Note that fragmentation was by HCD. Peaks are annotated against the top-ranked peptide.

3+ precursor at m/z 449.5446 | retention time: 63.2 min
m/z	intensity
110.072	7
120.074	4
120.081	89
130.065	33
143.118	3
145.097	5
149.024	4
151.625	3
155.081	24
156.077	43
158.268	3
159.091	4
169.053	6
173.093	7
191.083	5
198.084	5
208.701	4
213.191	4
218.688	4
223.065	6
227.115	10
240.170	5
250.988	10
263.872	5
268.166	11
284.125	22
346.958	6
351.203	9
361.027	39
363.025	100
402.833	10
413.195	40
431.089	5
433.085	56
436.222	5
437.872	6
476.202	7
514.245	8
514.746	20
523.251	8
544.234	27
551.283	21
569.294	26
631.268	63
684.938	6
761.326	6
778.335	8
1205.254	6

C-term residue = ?
Histidine, written H.

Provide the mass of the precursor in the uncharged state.
1345.612 Da, the result of (m/z minus 1.00728) times 3.

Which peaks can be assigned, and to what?
ion	m/z
y1	156.077
y2	227.115
y3	413.195
y4	544.234
y5	631.268
y6	778.335
y9²⁺	523.251
b2	173.093
b6	569.294
y9-H2O²⁺	514.245
b2-H2O	155.081
b3-H2O	284.125
b6-H2O	551.283
a2	145.097
internal-PGL	268.166
Imm-H	110.072
Imm-F	120.081
Imm-W	159.091

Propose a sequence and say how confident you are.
{"ATEPGLFSMWAH": 0.99}

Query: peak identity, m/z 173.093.
At m/z 173.093 the ion is b2, which denotes the first 2 residues (AT), charge 1+.

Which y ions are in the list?
y1, y2, y3, y4, y5, y6 and y9.

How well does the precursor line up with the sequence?
The expected m/z is 449.5448, making the error -0.4 ppm.

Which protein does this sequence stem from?
Protocadherin beta-5 (PCDHB5, Q9Y5E4), residues 608 to 619.